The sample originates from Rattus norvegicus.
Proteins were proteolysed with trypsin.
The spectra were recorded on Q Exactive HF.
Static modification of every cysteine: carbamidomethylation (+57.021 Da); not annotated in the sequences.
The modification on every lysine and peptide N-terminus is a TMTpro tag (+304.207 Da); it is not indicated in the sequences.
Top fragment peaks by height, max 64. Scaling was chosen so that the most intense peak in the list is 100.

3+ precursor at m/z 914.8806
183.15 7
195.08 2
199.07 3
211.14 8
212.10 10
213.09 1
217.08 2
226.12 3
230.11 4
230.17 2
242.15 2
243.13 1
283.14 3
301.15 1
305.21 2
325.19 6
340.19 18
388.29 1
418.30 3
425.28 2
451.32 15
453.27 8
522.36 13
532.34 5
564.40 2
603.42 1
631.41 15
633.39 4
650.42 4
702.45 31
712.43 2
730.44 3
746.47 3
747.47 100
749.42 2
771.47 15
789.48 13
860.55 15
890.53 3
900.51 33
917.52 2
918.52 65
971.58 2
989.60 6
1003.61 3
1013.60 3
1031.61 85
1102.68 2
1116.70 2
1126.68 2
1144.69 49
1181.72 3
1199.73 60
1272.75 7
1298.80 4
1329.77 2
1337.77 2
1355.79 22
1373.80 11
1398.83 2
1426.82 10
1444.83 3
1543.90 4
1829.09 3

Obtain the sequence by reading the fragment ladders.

The neutral mass is 2741.620 Da for the 3+ precursor at m/z 914.8806.

Beginning at water plus a proton (19.018), read the y ions from the C-terminus:
y1 451.32: +432.30 = K(+304.21)
y2 522.36: +71.04 = A
y3 650.42: +128.06 = Q
y4 747.47: +97.05 = P
y5 860.55: +113.08 = L/I
y6 989.60: +129.05 = E
y7 1102.68: +113.08 = L/I
y8 1199.73: +97.05 = P
y9 1298.80: +99.07 = V
Remaining mass between the last y ion and MH+: 1443.83 = a gap (residues unknown)

b series, reading in from the N-terminus, initial value a proton (1.007):
b1 418.30: +417.29 = L/I with the terminal +304.21
b2 532.34: +114.04 = N
b3 631.41: +99.07 = V
b4 702.45: +71.04 = A
b5 789.48: +87.03 = S
b6 918.52: +129.04 = E
b7 1031.61: +113.09 = L/I
b8 1144.69: +113.08 = L/I
b9 1272.75: +128.06 = Q
b10 1373.80: +101.05 = T
b11 1444.83: +71.03 = A
b12 1543.90: +99.07 = V

For the matched peptide, LNVASELIQTAVPLELPQAK, the calculated mass is 2741.619 Da. These steps cannot tell L from I.

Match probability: 99%
Marked peaks: internal-PL-28 (183.15), internal-SE-18 (199.07), internal-PL (211.14), internal-QT-18 (212.10), internal-SE (217.08), internal-PQ (226.12), internal-QT (230.11), internal-IQ (242.15), internal-EL (243.13), internal-QTA-18 (283.14), internal-QTA (301.15), tag ion (305.21), internal-PLE (340.19), b1 (418.30), y1 (451.32), internal-PLEL (453.27), y2 (522.36), b2 (532.34), a3 (603.42), b3 (631.41), y3-17 (633.39), y3 (650.42), b4 (702.45), y4-17 (730.44), y4 (747.47), b5-18 (771.47), b5 (789.48), y5 (860.55), a6 (890.53), b6-18 (900.51), b6 (918.52), y6-18 (971.58), y6 (989.60), a7 (1003.61), b7-18 (1013.60), b7 (1031.61), y7 (1102.68), a8 (1116.70), b8-18 (1126.68), b8 (1144.69), y8-18 (1181.72), y8 (1199.73), b9 (1272.75), y9 (1298.80), b10-18 (1355.79), b10 (1373.80), b11-18 (1426.82), b11 (1444.83), b12 (1543.90)